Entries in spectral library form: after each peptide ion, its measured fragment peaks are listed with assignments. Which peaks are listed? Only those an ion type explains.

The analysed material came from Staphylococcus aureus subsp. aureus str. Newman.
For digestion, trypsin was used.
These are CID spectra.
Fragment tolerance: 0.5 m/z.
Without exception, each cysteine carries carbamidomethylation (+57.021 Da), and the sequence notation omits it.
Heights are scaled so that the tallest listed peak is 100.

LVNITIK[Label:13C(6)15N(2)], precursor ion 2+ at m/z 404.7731
* 695.5:8% "y6"
* 654.4:1% "b6"
* 596.4:100% "y5"
* 483.3:1% "y4+i"
* 482.4:5% "y4"
* 395.7:3% "precursor-H2O²⁺"
* 369.2:2% "y3"
* 327.2:3% "b3"
* 213.1:17% "b2"
* 185.1:23% "a2"
Conf.: 99%